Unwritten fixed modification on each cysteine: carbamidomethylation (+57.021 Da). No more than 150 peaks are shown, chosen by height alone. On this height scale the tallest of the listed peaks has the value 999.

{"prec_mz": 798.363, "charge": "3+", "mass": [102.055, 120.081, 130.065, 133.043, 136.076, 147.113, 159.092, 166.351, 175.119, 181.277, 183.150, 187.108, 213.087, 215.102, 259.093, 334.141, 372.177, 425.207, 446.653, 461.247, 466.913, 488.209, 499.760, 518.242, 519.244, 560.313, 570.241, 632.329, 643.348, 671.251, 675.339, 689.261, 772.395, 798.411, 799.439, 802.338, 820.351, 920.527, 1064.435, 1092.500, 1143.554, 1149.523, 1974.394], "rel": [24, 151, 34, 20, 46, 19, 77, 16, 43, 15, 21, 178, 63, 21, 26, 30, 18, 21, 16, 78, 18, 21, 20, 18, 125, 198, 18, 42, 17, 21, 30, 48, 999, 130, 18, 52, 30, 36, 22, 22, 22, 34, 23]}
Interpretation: DVEDTELFDWEEIPDVSAQR
Confidence: 0.99
Calculated monoisotopic mass: 2392.0707 Da; Explained intensity: 72%; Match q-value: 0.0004; Observed mass: 2392.067 Da; Stretches of unproven order: D1-V2, E3-E6, F8-D9, E11-I13, S17-Q19
Labelled peaks:
772.395,y7
560.313,y5
187.108,a2
120.081,Imm-F
461.247,y4
159.092,Imm-W
213.087,internal PD
802.338,b7
689.261,b6
175.119,y1
675.339,y6
259.093,internal EE
102.055,Imm-E
1064.435,b9
1143.554,y10
671.251,b6-H2O
215.102,b2
372.177,internal EEI

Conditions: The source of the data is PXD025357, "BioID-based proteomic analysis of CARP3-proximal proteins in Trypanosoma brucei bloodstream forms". Organism of origin: Trypanosoma brucei. Sample conditions: material: cells; time: bloodstream form. The protease used was trypsin. The experiment used Q Exactive as its mass spectrometer. Charge deconvolution was applied to those fragments whose charge was readable.